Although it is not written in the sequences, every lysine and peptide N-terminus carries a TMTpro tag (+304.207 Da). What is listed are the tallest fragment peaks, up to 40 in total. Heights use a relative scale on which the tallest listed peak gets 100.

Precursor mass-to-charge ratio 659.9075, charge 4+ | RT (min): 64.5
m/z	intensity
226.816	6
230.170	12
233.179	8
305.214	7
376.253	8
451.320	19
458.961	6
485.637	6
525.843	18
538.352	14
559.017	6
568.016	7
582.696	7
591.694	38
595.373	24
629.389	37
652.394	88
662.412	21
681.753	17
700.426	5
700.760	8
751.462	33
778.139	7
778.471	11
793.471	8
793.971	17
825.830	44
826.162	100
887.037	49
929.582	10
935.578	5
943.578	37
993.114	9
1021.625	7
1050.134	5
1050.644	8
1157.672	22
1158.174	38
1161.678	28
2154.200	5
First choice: ALKEPARPMVAIVGGSK
Posterior probability: 0.99
Error: -0.8 ppm
Bonds covered: 10 of 16
Order not shown by the fragments: L2-E4, P5-R7, P8-V10
Fragment annotation:
226.816	6	n/a
230.170	12	n/a
233.179	8	n/a
305.214	7	cleaved tag
376.253	8	b1
451.320	19	y1
458.961	6	b7(3+)
485.637	6	n/a
525.843	18	b4(2+)
538.352	14	y2
559.017	6	n/a
568.016	7	b10(3+)
582.696	7	n/a
591.694	38	b11(3+)
595.373	24	y3
629.389	37	b12(3+)
652.394	88	y4
662.412	21	b13(3+)
681.753	17	n/a
700.426	5	b15(3+)
700.760	8	b15(3+)+i
751.462	33	y5
778.139	7	n/a
778.471	11	n/a
793.471	8	b9-NH3(2+)
793.971	17	y13(2+)
825.830	44	n/a
826.162	100	n/a
887.037	49	b11(2+)
929.582	10	n/a
935.578	5	y7
943.578	37	b12(2+)
993.114	9	b13(2+)
1021.625	7	b14(2+)
1050.134	5	b15(2+)
1050.644	8	b15(2+)+i
1157.672	22	n/a
1158.174	38	n/a
1161.678	28	n/a
2154.200	5	n/a

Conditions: Protease: trypsin. Spectra were acquired on Orbitrap Fusion Lumos.